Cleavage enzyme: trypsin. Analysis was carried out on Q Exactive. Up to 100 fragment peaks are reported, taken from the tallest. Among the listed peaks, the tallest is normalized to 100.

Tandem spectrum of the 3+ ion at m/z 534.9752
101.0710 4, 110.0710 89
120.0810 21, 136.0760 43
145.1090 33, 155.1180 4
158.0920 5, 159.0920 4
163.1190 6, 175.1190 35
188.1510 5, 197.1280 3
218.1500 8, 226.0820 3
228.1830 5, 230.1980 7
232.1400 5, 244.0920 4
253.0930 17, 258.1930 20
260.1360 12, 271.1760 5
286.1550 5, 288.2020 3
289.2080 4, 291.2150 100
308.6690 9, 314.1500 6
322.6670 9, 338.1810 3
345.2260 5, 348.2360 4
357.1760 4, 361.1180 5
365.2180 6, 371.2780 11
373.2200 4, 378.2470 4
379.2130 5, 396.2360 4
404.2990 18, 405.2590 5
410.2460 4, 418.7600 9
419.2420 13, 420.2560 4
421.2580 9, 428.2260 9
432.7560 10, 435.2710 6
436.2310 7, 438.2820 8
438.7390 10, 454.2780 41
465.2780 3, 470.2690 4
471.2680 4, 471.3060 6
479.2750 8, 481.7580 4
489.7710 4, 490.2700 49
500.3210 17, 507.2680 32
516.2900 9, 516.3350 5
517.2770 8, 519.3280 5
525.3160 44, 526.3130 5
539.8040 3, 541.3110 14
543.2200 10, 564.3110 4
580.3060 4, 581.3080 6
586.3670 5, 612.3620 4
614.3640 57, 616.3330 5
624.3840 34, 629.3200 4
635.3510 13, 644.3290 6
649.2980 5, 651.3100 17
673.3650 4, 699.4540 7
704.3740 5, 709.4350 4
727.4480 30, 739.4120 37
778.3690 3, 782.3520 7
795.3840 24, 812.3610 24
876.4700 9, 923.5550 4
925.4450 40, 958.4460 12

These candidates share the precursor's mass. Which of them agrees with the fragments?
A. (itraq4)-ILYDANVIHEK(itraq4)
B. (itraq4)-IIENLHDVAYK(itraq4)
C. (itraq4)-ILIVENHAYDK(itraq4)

B, peptide (itraq4)-IIENLHDVAYK(itraq4). In terms of matched b and y ions, the counts are 5 for A, 16 for B and 4 for C.

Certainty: confident
Fragment matches: 291.2150 [y1], 110.0710 [imm. H], 614.3640 [b4], 490.2700 [b7^2], 525.3160 [y3], 136.0760 [imm. Y], 454.2780 [y2], 739.4120 [y5], 624.3840 [y4], 145.1090 [tag ion], 727.4480 [b5], 258.1930 [b1], 253.0930 [int HD], 500.3210 [b3], 371.2780 [b2], 438.7390 [y6^2], 432.7560 [b6^2], 876.4700 [y6], 230.1980 [a1], 699.4540 [a5], 586.3670 [a4], 673.3650 [y10^2], 244.0920 [int EN], 357.1760 [int IEN], 709.4350 [b5-H2O], 481.7580 [b7-NH3^2], 539.8040 [b8^2], 226.0820 [int EN-H2O]